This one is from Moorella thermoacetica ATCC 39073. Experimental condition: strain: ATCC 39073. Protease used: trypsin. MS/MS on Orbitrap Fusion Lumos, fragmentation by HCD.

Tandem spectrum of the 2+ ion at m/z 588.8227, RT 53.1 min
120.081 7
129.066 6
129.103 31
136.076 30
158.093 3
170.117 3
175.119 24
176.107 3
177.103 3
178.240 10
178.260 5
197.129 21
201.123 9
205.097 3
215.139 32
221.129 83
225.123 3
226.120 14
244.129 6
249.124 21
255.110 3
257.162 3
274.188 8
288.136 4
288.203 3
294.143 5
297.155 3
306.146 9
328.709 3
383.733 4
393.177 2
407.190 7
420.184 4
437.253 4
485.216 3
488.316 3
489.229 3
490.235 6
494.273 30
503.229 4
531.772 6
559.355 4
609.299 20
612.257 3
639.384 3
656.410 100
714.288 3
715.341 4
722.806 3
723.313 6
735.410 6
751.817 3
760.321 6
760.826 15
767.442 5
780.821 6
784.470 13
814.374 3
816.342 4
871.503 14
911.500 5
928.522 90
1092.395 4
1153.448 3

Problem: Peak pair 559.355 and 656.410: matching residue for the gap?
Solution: With a residue mass of 97.053, proline (P) matches the gap of 97.055.

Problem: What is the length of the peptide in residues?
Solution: 11 residues long.

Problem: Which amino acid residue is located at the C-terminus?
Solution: Arginine (R).

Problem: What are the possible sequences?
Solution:
1) TFGSQPASLLR	99%

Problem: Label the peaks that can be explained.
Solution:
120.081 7 F immonium
129.066 6 ?
129.103 31 ?
136.076 30 ?
158.093 3 y1-NH3+
170.117 3 ?
175.119 24 y1+
176.107 3 ?
177.103 3 internal FG-CO
178.240 10 ?
178.260 5 ?
197.129 21 ?
201.123 9 internal SL
205.097 3 internal FG
215.139 32 ?
221.129 83 a2+
225.123 3 ?
226.120 14 internal QP
244.129 6 ?
249.124 21 b2+
255.110 3 ?
257.162 3 ?
274.188 8 ?
288.136 4 b3-H2O+
288.203 3 y2+
294.143 5 ?
297.155 3 internal QPA
306.146 9 b3+
328.709 3 y6++
383.733 4 y7-H2O++
393.177 2 b4+
407.190 7 ?
420.184 4 ?
437.253 4 ?
485.216 3 ?
488.316 3 y4+
489.229 3 ?
490.235 6 ?
494.273 30 ?
503.229 4 b5-H2O+
531.772 6 ?
559.355 4 y5+
609.299 20 ?
612.257 3 ?
639.384 3 y6-NH3+
656.410 100 y6+
714.288 3 ?
715.341 4 ?
722.806 3 ?
723.313 6 ?
735.410 6 ?
751.817 3 ?
760.321 6 ?
760.826 15 ?
767.442 5 y7-NH3+
780.821 6 ?
784.470 13 y7+
814.374 3 ?
816.342 4 ?
871.503 14 y8+
911.500 5 y9-NH3+
928.522 90 y9+
1092.395 4 ?
1153.448 3 ?